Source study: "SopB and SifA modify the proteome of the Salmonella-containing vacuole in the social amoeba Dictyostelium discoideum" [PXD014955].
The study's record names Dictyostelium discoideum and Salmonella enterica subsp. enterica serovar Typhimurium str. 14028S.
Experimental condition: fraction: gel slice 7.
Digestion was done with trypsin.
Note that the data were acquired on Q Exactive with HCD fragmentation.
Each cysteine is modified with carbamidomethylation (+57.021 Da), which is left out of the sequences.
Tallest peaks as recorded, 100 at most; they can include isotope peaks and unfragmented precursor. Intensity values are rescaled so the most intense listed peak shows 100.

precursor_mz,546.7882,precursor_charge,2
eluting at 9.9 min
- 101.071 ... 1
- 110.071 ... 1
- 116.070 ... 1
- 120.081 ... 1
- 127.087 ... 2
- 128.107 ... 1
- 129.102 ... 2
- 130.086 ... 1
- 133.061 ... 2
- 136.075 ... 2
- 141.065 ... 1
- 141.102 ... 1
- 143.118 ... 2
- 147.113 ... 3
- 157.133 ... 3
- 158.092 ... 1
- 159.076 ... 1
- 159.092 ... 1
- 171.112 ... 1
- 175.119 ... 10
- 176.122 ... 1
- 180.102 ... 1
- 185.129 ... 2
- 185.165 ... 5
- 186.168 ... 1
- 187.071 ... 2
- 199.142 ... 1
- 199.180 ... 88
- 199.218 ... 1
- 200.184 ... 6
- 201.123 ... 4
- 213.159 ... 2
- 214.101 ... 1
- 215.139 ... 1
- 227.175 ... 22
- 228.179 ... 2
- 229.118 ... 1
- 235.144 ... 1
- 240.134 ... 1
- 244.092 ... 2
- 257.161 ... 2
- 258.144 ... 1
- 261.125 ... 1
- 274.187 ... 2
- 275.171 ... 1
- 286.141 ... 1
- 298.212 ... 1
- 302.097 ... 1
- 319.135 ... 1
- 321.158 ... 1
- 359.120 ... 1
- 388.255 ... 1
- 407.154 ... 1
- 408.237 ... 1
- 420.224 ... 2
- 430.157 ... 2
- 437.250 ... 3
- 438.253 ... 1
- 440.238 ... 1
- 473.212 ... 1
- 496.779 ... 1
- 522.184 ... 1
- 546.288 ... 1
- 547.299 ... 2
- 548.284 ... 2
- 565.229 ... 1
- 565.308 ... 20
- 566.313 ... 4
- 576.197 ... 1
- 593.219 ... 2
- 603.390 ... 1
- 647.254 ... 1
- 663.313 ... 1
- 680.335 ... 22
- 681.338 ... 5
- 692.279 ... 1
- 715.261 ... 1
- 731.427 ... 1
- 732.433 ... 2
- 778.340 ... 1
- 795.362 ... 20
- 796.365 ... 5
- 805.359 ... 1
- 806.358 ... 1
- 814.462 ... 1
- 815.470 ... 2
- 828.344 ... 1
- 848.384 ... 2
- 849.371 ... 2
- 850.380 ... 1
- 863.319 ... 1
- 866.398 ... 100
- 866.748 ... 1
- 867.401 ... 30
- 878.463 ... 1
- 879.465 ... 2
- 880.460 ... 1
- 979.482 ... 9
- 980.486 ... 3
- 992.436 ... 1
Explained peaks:
- 175.119: y1 +R
- 274.187: y2 +V
- 437.250: y3 +Y
- 565.308: y4 +Q
- 680.335: y5 +D
- 795.362: y6 +D
- 866.398: y7 +A
- 979.482: y8 +I
- 227.175: b2 +LI
- 298.212: b3 +A
- 158.092: y1-NH3
- 257.161: y2-NH3
- 420.224: y3-NH3
- 547.299: y4-H2O
- 663.313: y5-NH3
- 778.340: y6-NH3
- 848.384: y7-H2O
- 849.371: y7-NH3
- 199.180: a2
- 157.133: IA-CO internal
- 159.076: AD-CO internal
- 185.129: IA internal
- 187.071: AD internal
- 244.092: DQ internal
- 302.097: ADD internal
- 359.120: DDQ internal
- 407.154: DQY internal
- 430.157: ADDQ internal
- 522.184: DDQY internal
- 101.071: immonium Q
- 136.075: immonium Y
- 176.122: y1 13C
- 200.184: a2 13C
- 228.179: b2 13C
- 438.253: y3 13C
- 566.313: y4 13C
- 681.338: y5 13C
- 796.365: y6 13C
- 850.380: y7-NH3 13C
- 867.401: y7 13C
- 980.486: y8 13C
Possible peptides:
1. LIADDQYVR [0.99]
Modified residues: none; Formula: C48H77N13O16; Calculated monoisotopic mass: 1091.5611 Da; Explained intensity: 85%; Backbone bonds with an ion: 8 of 8; Source protein: Branched-chain-amino-acid aminotransferase (bcaA, Q54N47); Measured neutral mass: 1091.562 Da